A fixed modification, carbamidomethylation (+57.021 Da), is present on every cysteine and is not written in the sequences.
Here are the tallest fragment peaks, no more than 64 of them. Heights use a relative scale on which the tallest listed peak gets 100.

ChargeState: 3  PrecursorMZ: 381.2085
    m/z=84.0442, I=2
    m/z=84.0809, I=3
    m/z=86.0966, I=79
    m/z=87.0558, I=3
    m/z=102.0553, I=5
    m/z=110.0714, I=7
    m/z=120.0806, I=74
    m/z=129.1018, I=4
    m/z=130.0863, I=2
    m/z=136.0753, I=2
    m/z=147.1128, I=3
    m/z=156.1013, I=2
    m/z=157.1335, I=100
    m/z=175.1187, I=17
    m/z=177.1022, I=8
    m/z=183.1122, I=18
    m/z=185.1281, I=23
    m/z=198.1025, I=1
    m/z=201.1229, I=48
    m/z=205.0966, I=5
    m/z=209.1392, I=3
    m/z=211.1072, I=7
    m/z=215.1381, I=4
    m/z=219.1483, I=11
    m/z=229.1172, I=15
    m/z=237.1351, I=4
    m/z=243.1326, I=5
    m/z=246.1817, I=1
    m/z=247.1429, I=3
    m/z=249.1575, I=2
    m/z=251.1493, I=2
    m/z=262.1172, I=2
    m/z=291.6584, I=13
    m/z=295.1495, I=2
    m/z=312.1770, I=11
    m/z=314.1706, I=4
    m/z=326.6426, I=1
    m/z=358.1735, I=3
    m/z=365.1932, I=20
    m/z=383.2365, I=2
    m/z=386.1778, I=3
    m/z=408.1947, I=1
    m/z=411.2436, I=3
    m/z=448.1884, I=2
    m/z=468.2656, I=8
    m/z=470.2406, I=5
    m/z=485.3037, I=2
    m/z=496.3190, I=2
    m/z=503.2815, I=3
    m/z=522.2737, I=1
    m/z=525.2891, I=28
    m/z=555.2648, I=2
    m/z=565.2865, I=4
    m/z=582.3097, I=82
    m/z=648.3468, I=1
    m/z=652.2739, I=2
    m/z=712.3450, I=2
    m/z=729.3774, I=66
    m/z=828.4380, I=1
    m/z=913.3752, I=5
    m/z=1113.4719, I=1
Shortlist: {"AIEVFGGGVHR": "99%"}
Modified residues: none | Elemental formula: C51H80N16O14 | Theoretical neutral mass: 1140.6040 Da | Mass error: -0.3 ppm | Matched intensity: 90% | Backbone bonds with an ion: 9 of 10 | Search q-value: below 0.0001 | From protein: Protein SDS23 (SMACR_03525, A0A8S9A3Z6) | Protein's organism: Sordaria macrospora | Order not shown by the fragments: A1-I2
Marked peaks: a2+ (157.1335); y6+ (582.3097); imm. L/I (86.0966); imm. F (120.0806); y7+ (729.3774); EV-CO internal (201.1229); y5+ (525.2891); b2+ (185.1281); y7++ (365.1932); y1+ (175.1187); EV internal (229.1172); y6++ (291.6584); y2+ (312.1770); VF-CO internal (219.1483); y4+ (468.2656); FG-CO internal (177.1022); imm. H (110.0714); EV-H2O internal (211.1072); FG internal (205.0966); imm. E (102.0553); IE internal (243.1326); y9-H2O++ (470.2406); b3+ (314.1706); IE-CO internal (215.1381); VH internal (237.1351); y6-NH3+ (565.2865); VH-CO internal (209.1392); VF internal (247.1429); y3+ (411.2436); imm. E-H2O (84.0442); y7-NH3+ (712.3450); y2-NH3+ (295.1495); FGG internal (262.1172); y8+ (828.4380)

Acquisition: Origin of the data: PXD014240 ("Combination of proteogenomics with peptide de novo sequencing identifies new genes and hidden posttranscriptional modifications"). Species of origin: Sordaria macrospora. Conditions of this sample: strain: R19027 (wild type); genotype: wild type; genome: PRJNA391581; material: mycelium; time: 7 days; medium: BMM liquid medium; method: trypsin digestion, pH 8. Digestion was done with trypsin.